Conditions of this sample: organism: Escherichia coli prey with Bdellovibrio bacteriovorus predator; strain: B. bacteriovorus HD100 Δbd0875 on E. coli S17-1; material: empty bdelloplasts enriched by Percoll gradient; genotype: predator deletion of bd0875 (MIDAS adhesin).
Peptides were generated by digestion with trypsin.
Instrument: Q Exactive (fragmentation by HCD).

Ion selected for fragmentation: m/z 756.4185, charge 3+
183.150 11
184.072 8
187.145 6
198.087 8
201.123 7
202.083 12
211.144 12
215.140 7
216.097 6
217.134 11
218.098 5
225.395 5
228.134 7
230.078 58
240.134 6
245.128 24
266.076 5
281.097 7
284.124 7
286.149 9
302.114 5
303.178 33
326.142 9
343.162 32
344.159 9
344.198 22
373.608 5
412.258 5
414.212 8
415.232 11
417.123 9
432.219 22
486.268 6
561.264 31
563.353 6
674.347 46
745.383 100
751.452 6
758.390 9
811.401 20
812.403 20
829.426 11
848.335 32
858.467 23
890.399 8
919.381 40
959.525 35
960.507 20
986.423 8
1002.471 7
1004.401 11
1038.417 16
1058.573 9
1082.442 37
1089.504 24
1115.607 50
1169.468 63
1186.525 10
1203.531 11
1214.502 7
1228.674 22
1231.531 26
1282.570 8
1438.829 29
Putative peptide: NTQPFVAAPILGVTLALEEQR
Est. probability: 99%
Not ruled out: -
Mods: none
Monoisotopic mass: 2266.2321 Da
Bond coverage: 14 of 20
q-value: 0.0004
Observed mass: 2266.234 Da
Residues the ladder does not order: N1-T2, P4-A7, P9-I10, Q20-R21
Matched peaks:
183.150 11 internal PI-CO
184.072 8 n/a
187.145 6 internal TL-CO
198.087 8 b2-H2O
201.123 7 internal VT
202.083 12 n/a
211.144 12 internal PI
215.140 7 internal TL
216.097 6 b2
217.134 11 internal PF-CO
218.098 5 n/a
225.395 5 n/a
228.134 7 n/a
230.078 58 n/a
240.134 6 internal AAP
245.128 24 internal PF
266.076 5 n/a
281.097 7 n/a
284.124 7 n/a
286.149 9 y2-NH3
302.114 5 n/a
303.178 33 y2
326.142 9 b3-H2O
343.162 32 n/a
344.159 9 b3
344.198 22 internal PFV
373.608 5 n/a
412.258 5 n/a
414.212 8 y3-H2O
415.232 11 internal PFVA
417.123 9 n/a
432.219 22 y3
486.268 6 internal PFVAA
561.264 31 y4
563.353 6 n/a
674.347 46 y5
745.383 100 y6
751.452 6 n/a
758.390 9 b7
811.401 20 b8-H2O
812.403 20 b8-NH3
829.426 11 b8
848.335 32 n/a
858.467 23 y7
890.399 8 n/a
919.381 40 n/a
959.525 35 y8
960.507 20 n/a
986.423 8 n/a
1002.471 7 n/a
1004.401 11 n/a
1038.417 16 n/a
1058.573 9 y9
1082.442 37 n/a
1089.504 24 n/a
1115.607 50 y10
1169.468 63 n/a
1186.525 10 n/a
1203.531 11 n/a
1214.502 7 n/a
1228.674 22 y11
1231.531 26 n/a
1282.570 8 n/a
1438.829 29 y13